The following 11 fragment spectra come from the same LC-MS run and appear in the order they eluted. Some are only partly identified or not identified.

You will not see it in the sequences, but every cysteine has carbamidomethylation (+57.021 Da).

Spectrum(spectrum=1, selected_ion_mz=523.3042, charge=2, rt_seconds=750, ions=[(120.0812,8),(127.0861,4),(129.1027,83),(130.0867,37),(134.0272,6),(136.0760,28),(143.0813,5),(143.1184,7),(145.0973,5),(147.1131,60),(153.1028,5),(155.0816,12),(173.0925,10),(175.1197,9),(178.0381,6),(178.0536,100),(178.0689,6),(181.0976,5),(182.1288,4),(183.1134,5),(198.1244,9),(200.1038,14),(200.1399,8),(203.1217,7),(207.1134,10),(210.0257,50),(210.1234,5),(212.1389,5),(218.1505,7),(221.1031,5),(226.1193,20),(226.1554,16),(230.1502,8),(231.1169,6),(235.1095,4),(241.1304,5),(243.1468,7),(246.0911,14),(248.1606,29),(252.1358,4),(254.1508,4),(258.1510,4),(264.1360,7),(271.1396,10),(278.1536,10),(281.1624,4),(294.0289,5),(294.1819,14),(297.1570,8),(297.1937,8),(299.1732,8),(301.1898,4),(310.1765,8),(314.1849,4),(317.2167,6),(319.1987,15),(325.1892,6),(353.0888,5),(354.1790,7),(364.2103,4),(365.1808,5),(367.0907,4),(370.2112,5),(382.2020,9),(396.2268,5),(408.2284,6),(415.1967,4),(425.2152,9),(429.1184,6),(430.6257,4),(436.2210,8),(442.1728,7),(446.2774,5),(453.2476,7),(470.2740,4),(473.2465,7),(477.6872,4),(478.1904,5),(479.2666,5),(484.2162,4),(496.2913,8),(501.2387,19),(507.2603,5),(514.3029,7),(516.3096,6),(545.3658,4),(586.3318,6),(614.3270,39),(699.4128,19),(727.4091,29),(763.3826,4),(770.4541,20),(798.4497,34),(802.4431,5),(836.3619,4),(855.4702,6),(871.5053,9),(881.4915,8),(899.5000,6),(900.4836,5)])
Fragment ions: y1-H2O+ at 129.1027 | y1-NH3+ at 130.0867 | y1+ at 147.1131 | y2-H2O+ at 230.1502 | b2-NH3+ at 241.1304 | y2+ at 248.1606 | y3-H2O+ at 301.1898 | y3+ at 319.1987 | b6++ at 364.2103 | a4+ at 473.2465 | b4-NH3+ at 484.2162 | b4+ at 501.2387 | p-H2O++ at 514.3029 | y5+ at 545.3658 | a5+ at 586.3318 | b5+ at 614.3270 | a6+ at 699.4128 | b6+ at 727.4091 | a7+ at 770.4541 | b7+ at 798.4497 | a8+ at 871.5053 | b8-H2O+ at 881.4915 | b8+ at 899.5000
Candidate: TRNELLATK 95%
Mods: none
Molecular formula: C44H80N14O15
Cleavages seen: 5 of 8
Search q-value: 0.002

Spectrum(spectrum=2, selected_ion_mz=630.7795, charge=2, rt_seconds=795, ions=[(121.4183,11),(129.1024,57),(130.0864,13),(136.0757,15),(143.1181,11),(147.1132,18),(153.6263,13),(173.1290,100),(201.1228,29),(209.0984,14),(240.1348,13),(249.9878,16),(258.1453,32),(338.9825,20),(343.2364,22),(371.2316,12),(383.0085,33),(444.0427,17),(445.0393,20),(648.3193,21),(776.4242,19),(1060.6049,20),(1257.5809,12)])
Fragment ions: none made
Candidate: unassigned

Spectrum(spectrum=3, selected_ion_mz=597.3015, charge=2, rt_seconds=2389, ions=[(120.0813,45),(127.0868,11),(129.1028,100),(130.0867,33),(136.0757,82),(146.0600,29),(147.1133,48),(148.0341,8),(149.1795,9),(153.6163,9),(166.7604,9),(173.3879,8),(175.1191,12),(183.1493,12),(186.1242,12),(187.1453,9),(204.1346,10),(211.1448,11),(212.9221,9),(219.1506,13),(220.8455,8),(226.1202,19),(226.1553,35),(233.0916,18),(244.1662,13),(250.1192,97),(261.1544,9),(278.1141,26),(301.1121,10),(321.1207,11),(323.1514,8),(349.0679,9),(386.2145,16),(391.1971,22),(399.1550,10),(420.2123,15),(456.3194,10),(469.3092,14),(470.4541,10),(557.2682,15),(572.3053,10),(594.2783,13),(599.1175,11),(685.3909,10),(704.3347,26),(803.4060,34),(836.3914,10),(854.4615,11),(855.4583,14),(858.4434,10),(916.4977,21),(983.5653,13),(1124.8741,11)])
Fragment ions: imm F at 120.0813 | y1-H2O+ at 129.1028 | y1-NH3+ at 130.0867 | imm Y at 136.0757 | y1+ at 147.1133 | a2+ at 250.1192 | b2+ at 278.1141 | b3+ at 391.1971 | y4+ at 420.2123 | y5+ at 557.2682 | y6+ at 704.3347 | y7+ at 803.4060 | y8+ at 916.4977
Candidate: NYLVFHSGEK 95%
Mods: none
Molecular formula: C55H80N14O16
Cleavages seen: 6 of 9
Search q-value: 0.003

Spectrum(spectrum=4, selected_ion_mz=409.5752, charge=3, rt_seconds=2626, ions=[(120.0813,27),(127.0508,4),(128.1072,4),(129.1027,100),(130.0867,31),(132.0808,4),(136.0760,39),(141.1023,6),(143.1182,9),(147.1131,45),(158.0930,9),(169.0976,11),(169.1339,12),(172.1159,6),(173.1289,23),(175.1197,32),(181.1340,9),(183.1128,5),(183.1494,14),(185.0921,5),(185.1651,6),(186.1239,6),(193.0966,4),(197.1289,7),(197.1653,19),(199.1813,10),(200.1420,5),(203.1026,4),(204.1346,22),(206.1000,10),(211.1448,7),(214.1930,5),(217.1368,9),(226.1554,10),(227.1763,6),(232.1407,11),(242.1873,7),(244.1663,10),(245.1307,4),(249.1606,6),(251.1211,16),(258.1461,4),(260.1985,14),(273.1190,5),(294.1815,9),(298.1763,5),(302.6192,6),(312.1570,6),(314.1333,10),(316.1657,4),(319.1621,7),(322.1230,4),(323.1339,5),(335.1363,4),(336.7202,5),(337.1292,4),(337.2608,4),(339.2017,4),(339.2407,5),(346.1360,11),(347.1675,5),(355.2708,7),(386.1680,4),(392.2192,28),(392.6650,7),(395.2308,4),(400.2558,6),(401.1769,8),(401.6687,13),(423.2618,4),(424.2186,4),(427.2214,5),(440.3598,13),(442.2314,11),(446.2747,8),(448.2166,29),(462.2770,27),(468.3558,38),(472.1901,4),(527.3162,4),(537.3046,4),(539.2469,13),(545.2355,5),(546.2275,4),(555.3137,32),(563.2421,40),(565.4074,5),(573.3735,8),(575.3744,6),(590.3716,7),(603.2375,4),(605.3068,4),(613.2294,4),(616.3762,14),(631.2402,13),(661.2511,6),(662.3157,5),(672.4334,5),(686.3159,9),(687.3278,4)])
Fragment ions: y1-NH3+ at 158.0930 | b3-H2O++ at 169.1339 | y1+ at 175.1197 | a2+ at 214.1930 | b2+ at 242.1873 | y2-NH3+ at 273.1190 | b3-H2O+ at 337.2608 | b3+ at 355.2708 | a4+ at 440.3598 | y4+ at 448.2166 | b4+ at 468.3558 | y5-H2O+ at 545.2355 | y5+ at 563.2421 | b5+ at 565.4074 | y6+ at 662.3157
Candidate: KILIPVDGTDR 95%
Mods: none
Molecular formula: C54H95N15O17
Cleavages seen: 7 of 10
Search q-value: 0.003

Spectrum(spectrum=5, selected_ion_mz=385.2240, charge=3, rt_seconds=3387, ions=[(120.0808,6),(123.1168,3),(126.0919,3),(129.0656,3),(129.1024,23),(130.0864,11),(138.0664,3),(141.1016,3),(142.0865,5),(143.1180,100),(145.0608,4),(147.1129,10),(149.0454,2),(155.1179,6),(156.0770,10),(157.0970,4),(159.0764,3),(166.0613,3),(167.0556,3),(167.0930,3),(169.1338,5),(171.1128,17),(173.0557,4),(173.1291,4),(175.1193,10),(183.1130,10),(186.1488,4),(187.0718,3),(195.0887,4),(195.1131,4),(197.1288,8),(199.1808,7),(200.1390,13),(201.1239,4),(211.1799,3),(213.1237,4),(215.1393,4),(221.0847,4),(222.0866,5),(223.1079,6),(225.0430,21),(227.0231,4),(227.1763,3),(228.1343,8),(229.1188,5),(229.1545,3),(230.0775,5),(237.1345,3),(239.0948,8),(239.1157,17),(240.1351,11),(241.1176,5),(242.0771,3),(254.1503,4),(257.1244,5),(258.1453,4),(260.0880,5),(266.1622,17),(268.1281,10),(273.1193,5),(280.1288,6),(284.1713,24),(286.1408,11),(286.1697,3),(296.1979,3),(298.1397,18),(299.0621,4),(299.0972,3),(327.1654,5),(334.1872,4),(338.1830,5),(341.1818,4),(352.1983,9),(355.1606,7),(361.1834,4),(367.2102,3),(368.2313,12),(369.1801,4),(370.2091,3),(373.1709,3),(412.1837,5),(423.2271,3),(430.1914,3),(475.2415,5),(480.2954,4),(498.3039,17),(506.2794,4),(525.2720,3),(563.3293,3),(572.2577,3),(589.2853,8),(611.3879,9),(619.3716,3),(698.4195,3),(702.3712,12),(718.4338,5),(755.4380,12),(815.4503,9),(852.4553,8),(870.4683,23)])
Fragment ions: y1-H2O+ at 129.1024 | y1-NH3+ at 130.0864 | a2+ at 143.1180 | y1+ at 147.1129 | b2+ at 171.1128 | GSI-H2O internal at 240.1351 | DGS-H2O internal at 242.0771 | GSI internal at 258.1453 | DGS internal at 260.0880 | y2-H2O+ at 266.1622 | y2+ at 284.1713 | GID internal at 286.1408 | LTH-H2O internal at 334.1872 | LTH internal at 352.1983 | y3-H2O+ at 367.2102 | IDGS internal at 373.1709 | y4-H2O+ at 480.2954 | y4+ at 498.3039 | b6-H2O+ at 525.2720 | y5+ at 611.3879 | y6+ at 698.4195 | y7+ at 755.4380 | y8-H2O+ at 852.4553 | y8+ at 870.4683
Candidate: IGIDGSILTHK 99%
Mods: none
Molecular formula: C51H88N14O16
Cleavages seen: 8 of 10
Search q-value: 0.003

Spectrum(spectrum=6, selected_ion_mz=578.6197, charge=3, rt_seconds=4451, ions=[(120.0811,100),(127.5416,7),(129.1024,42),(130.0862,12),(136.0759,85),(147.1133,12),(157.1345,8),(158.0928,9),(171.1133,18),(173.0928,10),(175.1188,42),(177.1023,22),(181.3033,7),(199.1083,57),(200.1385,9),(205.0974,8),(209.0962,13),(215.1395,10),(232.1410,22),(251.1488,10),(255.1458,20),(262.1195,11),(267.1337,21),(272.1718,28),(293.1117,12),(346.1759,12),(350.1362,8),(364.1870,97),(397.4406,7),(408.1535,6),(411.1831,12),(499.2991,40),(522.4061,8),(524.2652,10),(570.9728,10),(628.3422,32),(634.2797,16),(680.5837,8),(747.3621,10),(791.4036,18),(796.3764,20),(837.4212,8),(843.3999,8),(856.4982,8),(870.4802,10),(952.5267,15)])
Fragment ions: imm F at 120.0811 | imm Y at 136.0759 | y1-NH3+ at 158.0928 | y1+ at 175.1188 | GF-CO internal at 177.1023 | GF internal at 205.0974 | IT internal at 215.1395 | HI internal at 251.1488 | y2-NH3+ at 255.1458 | GGF internal at 262.1195 | y2+ at 272.1718 | YE internal at 293.1117 | b4+ at 411.1831 | y4+ at 499.2991 | b5+ at 524.2652 | y5+ at 628.3422 | y6+ at 791.4036 | b9+ at 796.3764
Candidate: AMAHITGGGFYENIPR 99%
Mods: none
Molecular formula: C77H116N22O22S
Cleavages seen: 8 of 15
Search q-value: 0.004

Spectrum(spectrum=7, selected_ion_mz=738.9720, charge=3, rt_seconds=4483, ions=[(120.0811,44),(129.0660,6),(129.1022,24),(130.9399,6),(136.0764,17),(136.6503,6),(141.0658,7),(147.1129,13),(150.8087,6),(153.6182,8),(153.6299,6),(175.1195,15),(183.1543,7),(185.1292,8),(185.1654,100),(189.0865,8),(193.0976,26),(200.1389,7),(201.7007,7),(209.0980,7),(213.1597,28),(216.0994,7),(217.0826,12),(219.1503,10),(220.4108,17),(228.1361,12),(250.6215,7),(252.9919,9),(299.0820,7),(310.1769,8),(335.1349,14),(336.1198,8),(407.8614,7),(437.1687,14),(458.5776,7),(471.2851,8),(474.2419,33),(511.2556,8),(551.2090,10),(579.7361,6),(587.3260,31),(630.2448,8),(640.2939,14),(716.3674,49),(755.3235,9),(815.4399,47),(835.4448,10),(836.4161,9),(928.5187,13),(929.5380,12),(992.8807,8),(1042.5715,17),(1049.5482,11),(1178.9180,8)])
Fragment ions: none made
Candidate: unknown

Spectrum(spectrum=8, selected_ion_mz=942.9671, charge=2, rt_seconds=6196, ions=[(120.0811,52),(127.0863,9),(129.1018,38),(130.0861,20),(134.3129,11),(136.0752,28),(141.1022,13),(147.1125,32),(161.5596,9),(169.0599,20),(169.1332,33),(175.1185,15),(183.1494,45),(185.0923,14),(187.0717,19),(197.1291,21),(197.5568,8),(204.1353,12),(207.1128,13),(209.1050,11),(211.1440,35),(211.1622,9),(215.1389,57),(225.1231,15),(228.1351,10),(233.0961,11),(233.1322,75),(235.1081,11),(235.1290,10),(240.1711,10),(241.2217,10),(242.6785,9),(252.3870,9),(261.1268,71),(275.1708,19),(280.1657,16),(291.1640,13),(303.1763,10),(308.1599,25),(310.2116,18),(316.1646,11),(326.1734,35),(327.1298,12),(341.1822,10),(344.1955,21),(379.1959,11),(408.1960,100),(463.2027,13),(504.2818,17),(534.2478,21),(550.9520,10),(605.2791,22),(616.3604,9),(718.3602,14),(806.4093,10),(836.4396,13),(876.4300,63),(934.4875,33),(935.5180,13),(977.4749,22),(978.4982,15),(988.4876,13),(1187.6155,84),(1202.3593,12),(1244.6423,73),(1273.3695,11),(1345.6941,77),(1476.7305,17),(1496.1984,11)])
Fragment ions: none made
Candidate: unknown

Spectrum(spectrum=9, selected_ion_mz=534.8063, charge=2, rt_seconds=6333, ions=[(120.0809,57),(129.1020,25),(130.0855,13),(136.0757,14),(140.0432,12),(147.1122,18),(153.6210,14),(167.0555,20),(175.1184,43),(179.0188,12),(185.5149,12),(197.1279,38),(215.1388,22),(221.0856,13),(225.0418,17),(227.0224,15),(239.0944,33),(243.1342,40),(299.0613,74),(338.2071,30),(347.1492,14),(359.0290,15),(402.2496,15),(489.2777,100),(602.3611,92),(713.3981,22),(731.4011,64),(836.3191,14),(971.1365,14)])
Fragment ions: y1+ at 175.1184 | a2+ at 197.1279 | IE-CO internal at 215.1388 | IE internal at 243.1342 | b3+ at 338.2071 | y3+ at 402.2496 | y4+ at 489.2777 | y5+ at 602.3611 | y6-H2O+ at 713.3981 | y6+ at 731.4011
Candidate: [-17.0265]-QLIELSNLR 90%
Mods: cyclisation to pyroglutamate on the N-terminus
Molecular formula: C47H81N13O15
Cleavages seen: 5 of 8
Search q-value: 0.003

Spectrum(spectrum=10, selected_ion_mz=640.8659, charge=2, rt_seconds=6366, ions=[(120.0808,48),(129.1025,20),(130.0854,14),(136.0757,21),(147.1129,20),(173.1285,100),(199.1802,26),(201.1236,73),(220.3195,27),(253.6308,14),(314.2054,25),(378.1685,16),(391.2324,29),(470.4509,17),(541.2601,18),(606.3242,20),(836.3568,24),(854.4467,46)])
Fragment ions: imm F at 120.0808 | y1-H2O+ at 129.1025 | y1-NH3+ at 130.0854 | y1+ at 147.1129 | a2+ at 173.1285 | b2+ at 201.1236 | b3+ at 314.2054 | y3+ at 391.2324 | y5+ at 606.3242 | y7+ at 854.4467
Candidate: TVLITFTNPFK 95%
Mods: none
Molecular formula: C62H97N13O16
Cleavages seen: 6 of 10
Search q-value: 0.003

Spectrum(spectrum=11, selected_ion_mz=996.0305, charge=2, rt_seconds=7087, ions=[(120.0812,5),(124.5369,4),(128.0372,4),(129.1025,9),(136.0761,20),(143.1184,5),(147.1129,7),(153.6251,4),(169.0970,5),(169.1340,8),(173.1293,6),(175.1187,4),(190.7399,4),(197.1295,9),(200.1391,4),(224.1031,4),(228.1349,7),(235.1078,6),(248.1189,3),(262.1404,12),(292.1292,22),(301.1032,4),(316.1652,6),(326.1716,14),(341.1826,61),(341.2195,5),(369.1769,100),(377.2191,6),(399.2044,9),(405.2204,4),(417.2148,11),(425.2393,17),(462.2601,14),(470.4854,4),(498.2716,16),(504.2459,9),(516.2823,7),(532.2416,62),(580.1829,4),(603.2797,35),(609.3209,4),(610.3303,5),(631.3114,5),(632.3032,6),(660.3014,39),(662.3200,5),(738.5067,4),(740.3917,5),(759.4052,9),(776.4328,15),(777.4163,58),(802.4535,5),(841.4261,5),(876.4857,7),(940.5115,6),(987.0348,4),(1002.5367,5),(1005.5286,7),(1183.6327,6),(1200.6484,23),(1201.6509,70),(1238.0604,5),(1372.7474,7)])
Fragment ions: none made
Candidate: unidentified

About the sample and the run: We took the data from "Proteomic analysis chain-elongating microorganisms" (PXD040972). A chain-elongating enrichment culture dominated by Clostridium kluyveri was grown in batch bioreactors with ethanol as the only substrate (or with added acetate or butyrate) to test whether the catabolic stoichiometry shifts, for example to direct ethanol-to-hexanoate conversion. Whole-cell shotgun proteomics compared biomass from the inoculum with samples taken at the start of later metabolic phases of the ethanol-only batch, each injected in technical replicate. Sample conditions: organism: Clostridium kluyveri-dominated enrichment culture; material: cell pellet; medium: mineral medium. The proteins underwent trypsin digestion. Measured on Q Exactive (HCD).